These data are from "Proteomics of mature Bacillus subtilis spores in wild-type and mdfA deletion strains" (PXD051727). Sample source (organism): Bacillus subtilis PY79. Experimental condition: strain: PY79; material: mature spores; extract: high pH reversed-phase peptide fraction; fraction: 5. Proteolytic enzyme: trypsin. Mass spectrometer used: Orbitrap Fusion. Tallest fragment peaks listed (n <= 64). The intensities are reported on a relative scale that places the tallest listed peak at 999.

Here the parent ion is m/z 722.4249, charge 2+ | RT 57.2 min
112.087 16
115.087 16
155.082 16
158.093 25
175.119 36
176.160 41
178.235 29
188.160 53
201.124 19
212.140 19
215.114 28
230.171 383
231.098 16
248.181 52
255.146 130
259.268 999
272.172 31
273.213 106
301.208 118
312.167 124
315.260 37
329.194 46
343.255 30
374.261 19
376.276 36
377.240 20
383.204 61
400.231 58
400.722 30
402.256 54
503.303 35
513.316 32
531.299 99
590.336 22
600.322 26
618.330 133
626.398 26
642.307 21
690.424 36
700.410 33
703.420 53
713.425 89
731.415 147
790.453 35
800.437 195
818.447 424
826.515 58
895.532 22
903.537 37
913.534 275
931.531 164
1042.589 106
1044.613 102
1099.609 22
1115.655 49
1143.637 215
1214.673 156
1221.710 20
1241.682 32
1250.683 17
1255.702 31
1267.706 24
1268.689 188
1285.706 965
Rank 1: [+229.1629]-ATESLSIIAGPR, near certain, 99%
Modified residues: a TMT 6/10/11-plex tag on the N-terminus
Elemental formula: C60[13C]4H111N16[15N]O20
Monoisotopic mass: 1442.8296 Da
Precursor error: +3.9 ppm
Species: Bacillus subtilis
Precursor neutral mass: 1442.835 Da
Interpreted peaks:
- 112.087: Imm-R-NH3
- 155.082: int GP
- 158.093: y1-NH3
- 175.119: y1
- 201.124: int SL
- 230.171: cleaved tag
- 231.098: int TE
- 255.146: y2-NH3
- 272.172: y2
- 273.213: a1
- 301.208: b1
- 312.167: y3-NH3
- 329.194: y3
- 374.261: a2
- 383.204: y4-NH3
- 400.231: y4
- 402.256: b2
- 503.303: a3
- 513.316: y5
- 531.299: b3
- 590.336: a4
- 600.322: b4-H2O
- 618.330: b4
- 626.398: y6
- 703.420: a5
- 713.425: y7
- 731.415: b5
- 790.453: a6
- 800.437: b6-H2O
- 818.447: b6
- 826.515: y8
- 895.532: y9-H2O
- 903.537: a7
- 931.531: b7
- 1042.589: y10
- 1044.613: b8
- 1115.655: b9
- 1143.637: y11